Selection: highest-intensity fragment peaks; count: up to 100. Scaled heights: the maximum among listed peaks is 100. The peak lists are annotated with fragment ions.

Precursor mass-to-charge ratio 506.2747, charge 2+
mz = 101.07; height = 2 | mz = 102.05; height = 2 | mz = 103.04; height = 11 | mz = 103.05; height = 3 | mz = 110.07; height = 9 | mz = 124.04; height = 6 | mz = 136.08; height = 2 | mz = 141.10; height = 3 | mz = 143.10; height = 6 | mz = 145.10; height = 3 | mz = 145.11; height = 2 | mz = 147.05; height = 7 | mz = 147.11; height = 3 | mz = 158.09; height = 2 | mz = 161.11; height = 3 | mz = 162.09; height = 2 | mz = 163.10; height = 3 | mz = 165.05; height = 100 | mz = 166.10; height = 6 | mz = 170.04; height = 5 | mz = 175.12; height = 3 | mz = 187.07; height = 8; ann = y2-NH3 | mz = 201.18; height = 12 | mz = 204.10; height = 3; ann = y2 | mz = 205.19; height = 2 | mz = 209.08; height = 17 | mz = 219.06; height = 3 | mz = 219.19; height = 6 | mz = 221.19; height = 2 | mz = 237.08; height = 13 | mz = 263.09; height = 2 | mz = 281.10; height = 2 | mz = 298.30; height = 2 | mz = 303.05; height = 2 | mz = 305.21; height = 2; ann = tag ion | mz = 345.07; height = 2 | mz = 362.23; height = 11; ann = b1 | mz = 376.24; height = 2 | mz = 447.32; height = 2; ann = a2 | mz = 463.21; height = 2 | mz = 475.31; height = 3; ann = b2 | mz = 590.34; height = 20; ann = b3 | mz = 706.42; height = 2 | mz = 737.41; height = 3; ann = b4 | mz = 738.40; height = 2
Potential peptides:
1) [+304.2054]-GIDFANA	probable
Modifications: an iTRAQ 8-plex tag on the N-terminus | Theoretical neutral mass: 1010.5340 Da | Precursor mass error: +0.9 ppm | Explained intensity: 16% | Protein: Malate dehydrogenase, mitochondrial (Mdh2, Q9VEB1) | Species: Drosophila melanogaster

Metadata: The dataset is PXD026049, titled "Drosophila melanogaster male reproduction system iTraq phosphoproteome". Species: Drosophila melanogaster. Sample details: material: male reproductive system (testis, accessory gland, ejaculatory duct, ejaculatory bulb); extract: TiO2 phosphopeptide enrichment; mixed conditions: Wolbachia wMel-infected and uninfected males, 3 replicates each. Protein cleavage by trypsin. Instrument and fragmentation method: Q Exactive HF, HCD.